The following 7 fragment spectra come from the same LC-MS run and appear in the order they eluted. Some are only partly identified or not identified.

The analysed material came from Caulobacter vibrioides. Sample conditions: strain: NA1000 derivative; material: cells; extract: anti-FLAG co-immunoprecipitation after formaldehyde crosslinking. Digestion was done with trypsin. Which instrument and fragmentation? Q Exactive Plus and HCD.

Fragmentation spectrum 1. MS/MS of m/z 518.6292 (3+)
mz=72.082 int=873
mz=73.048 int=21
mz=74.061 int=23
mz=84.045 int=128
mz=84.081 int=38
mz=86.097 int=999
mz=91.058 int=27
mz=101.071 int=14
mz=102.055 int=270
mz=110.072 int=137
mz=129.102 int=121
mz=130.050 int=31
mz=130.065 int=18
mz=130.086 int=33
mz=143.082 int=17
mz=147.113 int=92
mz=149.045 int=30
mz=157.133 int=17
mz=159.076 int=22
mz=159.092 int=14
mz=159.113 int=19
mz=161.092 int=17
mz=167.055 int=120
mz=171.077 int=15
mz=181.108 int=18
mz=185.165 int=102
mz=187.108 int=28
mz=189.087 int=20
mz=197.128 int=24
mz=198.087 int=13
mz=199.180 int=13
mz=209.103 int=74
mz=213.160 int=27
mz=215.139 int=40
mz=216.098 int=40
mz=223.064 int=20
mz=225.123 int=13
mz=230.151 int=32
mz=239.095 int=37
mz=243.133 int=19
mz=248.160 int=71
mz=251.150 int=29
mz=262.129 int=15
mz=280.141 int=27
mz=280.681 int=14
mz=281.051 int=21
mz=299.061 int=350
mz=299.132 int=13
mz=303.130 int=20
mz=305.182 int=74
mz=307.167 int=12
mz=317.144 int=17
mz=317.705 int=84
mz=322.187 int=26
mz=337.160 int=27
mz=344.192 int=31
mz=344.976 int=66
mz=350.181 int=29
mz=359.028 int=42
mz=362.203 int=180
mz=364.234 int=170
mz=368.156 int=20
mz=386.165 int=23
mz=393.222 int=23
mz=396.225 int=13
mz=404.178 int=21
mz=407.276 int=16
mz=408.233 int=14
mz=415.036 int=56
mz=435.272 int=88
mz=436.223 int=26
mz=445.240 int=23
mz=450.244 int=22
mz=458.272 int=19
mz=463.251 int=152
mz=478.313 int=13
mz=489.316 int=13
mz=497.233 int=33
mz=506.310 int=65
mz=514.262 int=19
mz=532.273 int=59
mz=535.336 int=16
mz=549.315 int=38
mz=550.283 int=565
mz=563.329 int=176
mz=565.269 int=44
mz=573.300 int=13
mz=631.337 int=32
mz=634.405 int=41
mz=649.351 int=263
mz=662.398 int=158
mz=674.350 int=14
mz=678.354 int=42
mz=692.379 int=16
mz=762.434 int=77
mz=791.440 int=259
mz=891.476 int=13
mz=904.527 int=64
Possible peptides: {"ILHAAGVELVSTGGTK via the M+1 peak": 0.90}
Precursor neutral mass: 1552.866 Da (M+1 peak)
Fragment matches:
86.097 → L/I immonium
72.082 → V immonium
550.283 → y6
102.055 → E immonium
649.351 → y7
791.440 → b8
362.203 → y4
563.329 → b6
364.234 → b3
662.398 → b7
463.251 → y5
110.072 → H immonium
84.045 → E-H2O immonium
129.102 → y1-H2O
185.165 → int. LV-CO
147.113 → y1
435.272 → b4
762.434 → y8
209.103 → int. HA
305.182 → y3
248.160 → y2
506.310 → b5
904.527 → b9
532.273 → y6-H2O
634.405 → a7
215.139 → int. EL-CO
216.098 → int. TGG
84.081 → K-NH3 immonium
130.086 → y1-NH3
230.151 → y2-H2O
631.337 → y7-H2O
344.192 → y4-H2O
251.150 → int. LH
187.108 → int. VS
213.160 → int. LV
280.141 → int. HAA
337.160 → int. HAAG
322.187 → int. LHA
445.240 → y5-H2O
74.061 → y1++
393.222 → int. LHAA
159.076 → int. TG
189.087 → int. ST
303.130 → int. STGG
159.113 → int. VS-CO
243.133 → int. EL
181.108 → int. HA-CO
317.144 → int. TGGT
143.082 → int. AA
161.092 → int. ST-CO
407.276 → a4
535.336 → a6
171.077 → int. ST-H2O
891.476 → y9
199.180 → a2
225.123 → int. EL-H2O
478.313 → a5
198.087 → int. TGG-H2O
396.225 → b8++

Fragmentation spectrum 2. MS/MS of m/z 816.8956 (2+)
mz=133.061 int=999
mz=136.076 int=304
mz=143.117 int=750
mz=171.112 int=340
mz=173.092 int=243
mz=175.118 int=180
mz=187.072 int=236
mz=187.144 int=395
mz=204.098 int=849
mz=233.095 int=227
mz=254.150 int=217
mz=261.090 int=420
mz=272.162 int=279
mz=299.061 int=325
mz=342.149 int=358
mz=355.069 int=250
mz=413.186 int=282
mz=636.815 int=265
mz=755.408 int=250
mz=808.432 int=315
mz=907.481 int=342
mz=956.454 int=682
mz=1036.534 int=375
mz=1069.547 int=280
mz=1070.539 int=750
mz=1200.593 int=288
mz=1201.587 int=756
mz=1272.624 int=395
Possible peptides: unassigned
Precursor neutral mass: 1631.777 Da

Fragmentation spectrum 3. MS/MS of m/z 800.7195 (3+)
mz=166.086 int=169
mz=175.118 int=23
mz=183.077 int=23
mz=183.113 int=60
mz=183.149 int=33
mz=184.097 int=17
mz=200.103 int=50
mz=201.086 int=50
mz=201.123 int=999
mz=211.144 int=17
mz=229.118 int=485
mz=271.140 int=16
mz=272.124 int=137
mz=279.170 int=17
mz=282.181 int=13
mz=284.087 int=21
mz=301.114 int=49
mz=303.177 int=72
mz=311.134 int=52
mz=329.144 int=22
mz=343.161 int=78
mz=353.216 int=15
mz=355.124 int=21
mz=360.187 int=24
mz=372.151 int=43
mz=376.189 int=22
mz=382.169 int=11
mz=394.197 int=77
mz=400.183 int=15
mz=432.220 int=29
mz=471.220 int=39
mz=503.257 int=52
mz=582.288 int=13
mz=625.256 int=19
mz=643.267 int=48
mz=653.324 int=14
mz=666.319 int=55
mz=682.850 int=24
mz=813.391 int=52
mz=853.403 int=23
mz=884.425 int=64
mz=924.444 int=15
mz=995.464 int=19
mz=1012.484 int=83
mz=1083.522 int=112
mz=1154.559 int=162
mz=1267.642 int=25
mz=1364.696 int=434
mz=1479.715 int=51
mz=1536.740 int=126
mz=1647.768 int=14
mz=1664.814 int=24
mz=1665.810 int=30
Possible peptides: unassigned
Precursor neutral mass: 2399.137 Da

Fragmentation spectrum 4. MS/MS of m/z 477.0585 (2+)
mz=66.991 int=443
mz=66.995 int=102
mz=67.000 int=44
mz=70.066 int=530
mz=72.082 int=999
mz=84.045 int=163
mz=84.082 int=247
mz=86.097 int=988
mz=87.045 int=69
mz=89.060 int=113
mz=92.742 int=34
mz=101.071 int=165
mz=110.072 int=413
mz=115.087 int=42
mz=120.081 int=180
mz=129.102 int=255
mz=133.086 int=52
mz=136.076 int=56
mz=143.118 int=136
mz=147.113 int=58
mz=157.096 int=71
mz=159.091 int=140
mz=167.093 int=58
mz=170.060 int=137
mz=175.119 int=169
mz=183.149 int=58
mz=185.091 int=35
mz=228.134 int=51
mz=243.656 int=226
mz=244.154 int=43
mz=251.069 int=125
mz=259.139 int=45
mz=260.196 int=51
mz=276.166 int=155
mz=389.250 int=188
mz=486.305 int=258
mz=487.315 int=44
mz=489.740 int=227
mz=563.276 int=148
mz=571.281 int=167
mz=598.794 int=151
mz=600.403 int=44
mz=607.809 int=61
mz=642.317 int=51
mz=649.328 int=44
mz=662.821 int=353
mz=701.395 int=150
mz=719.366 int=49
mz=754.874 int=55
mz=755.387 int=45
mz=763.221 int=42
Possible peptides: unidentified
Precursor neutral mass: 952.102 Da
Several fragments fit a peptide of similar m/z: LRDADAAAGHFAQIAAVGASPITR (5+), giving y1 175.119, y2 276.166, y3 389.250, y4 486.305, b5 571.281, b6 642.317, y7 701.395

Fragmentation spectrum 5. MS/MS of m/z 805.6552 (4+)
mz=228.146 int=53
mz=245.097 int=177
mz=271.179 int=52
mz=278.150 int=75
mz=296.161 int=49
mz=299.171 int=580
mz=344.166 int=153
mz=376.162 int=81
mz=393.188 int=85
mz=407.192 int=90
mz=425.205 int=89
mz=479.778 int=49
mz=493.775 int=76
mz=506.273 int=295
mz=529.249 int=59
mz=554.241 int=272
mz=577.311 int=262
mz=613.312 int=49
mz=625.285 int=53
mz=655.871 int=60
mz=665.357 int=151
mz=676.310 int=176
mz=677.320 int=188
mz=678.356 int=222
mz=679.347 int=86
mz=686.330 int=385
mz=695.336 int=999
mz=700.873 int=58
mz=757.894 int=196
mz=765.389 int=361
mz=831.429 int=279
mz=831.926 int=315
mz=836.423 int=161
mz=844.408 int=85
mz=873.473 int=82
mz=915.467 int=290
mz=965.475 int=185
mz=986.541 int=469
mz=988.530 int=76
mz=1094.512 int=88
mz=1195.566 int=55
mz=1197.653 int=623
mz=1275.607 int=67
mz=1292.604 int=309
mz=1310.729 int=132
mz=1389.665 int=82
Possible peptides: none found
Precursor neutral mass: 3218.592 Da

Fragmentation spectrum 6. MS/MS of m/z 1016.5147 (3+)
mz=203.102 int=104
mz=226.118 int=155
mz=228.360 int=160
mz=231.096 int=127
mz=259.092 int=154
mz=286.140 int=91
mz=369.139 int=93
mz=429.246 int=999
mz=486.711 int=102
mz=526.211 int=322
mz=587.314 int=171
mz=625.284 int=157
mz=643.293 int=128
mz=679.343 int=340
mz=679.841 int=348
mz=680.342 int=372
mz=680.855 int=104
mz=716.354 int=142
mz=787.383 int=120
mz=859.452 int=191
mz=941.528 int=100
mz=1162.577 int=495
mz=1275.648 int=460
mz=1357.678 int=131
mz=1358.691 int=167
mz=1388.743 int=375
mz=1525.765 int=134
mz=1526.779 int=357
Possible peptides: no reliable match
Precursor neutral mass: 3046.522 Da

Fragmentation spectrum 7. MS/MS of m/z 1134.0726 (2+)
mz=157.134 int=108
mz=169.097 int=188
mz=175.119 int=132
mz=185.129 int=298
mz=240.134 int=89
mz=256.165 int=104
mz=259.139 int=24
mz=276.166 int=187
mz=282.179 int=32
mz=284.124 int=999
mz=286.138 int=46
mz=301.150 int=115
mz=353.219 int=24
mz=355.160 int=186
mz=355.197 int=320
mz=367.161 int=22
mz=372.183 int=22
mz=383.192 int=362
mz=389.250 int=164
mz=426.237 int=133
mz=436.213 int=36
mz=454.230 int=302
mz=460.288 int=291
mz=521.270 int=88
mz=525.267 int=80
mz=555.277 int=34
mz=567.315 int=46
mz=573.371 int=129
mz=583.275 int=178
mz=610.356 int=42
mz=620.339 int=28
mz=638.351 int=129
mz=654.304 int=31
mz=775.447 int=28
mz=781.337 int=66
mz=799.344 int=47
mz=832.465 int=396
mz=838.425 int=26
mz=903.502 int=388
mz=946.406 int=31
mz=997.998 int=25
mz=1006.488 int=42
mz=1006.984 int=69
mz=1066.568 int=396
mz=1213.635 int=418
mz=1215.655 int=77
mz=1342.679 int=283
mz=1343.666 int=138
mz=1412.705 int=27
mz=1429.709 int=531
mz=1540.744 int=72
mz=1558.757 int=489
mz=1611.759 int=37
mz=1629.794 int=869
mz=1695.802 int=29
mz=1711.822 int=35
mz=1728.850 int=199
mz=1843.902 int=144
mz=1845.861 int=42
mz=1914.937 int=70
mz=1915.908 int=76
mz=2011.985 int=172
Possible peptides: no reliable match
Precursor neutral mass: 2266.131 Da